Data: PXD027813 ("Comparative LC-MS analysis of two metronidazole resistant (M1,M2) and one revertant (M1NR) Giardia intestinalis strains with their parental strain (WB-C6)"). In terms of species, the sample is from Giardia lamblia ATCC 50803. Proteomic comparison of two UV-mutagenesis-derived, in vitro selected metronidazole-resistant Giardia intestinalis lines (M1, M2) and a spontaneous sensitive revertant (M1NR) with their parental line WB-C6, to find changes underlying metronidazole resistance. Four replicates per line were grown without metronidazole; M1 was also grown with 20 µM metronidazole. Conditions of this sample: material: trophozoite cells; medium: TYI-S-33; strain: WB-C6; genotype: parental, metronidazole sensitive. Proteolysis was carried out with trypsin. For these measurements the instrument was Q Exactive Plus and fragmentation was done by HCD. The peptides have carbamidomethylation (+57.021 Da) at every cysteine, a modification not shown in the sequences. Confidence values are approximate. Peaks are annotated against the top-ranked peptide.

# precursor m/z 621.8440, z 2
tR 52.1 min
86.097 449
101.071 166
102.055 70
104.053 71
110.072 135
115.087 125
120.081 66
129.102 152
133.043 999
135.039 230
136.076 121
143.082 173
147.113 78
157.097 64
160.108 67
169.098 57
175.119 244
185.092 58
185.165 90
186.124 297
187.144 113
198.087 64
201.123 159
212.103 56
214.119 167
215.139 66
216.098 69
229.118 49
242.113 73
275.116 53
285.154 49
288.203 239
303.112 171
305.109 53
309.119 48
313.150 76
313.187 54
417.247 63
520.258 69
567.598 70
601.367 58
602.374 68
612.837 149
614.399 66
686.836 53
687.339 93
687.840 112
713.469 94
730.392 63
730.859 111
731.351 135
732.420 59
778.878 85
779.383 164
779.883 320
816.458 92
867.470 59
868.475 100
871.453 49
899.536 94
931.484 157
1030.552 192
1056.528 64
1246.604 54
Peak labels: y1 +R 175.119, y2 +L 288.203, y5 +NVL 614.399, y6 +V 713.469, y8 +GE 899.536, b2 +QS 216.098, b2-H2O 198.087, a1 101.071, parent-H2O(2+) 612.837, VNV internal 313.187, imm L/I 86.097, imm E 102.055
Leading candidate: QSQGEVNVLLR (confidence 0.99)
Molecular formula: C52H91N17O18
Precursor error: +0.5 ppm
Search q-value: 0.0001
Taxon: Giardia intestinalis